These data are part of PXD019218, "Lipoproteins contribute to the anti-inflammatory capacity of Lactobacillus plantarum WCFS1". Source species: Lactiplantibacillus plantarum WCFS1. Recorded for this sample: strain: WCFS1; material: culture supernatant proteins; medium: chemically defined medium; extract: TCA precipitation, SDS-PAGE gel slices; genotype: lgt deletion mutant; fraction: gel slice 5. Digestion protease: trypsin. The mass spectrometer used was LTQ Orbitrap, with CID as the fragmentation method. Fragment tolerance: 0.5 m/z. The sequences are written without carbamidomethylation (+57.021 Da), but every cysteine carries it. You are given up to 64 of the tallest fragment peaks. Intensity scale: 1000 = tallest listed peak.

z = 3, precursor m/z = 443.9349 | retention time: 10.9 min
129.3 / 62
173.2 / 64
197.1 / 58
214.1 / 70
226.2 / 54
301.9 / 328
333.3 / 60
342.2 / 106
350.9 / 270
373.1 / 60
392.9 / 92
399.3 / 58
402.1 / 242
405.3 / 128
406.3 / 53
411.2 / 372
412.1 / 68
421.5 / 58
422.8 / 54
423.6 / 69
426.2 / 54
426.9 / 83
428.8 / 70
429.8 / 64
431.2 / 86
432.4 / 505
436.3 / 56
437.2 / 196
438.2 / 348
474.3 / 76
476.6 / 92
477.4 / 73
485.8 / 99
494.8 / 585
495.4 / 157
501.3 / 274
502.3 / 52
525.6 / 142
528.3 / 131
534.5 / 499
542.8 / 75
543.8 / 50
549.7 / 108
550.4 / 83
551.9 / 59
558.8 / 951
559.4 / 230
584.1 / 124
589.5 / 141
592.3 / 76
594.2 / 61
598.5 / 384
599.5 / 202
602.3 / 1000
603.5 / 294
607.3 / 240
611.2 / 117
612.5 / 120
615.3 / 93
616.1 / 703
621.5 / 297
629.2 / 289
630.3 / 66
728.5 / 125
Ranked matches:
  VNKGETVTVRVK - 99%
Calculated monoisotopic mass: 1328.7776 Da | Precursor mass error: +4.0 ppm | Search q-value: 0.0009 | Neutral mass: 1328.783 Da
Identified fragments: 501.3: y4, 602.3: y5, 301.9: y5++, 494.8: y9++, 558.8: y10++, 616.1: y11++, 411.2: y11+++, 214.1: b2, 342.2: b3, 399.3: b4, 528.3: b5, 629.2: b6, 728.5: b7, 542.8: b10++, 592.3: b11++, 197.1: b2-NH3, 611.2: b6-H2O, 402.1: y3 or y7++, 438.2: precursor-H2O+++, 502.3: y4 M+1, 630.3: b6 M+1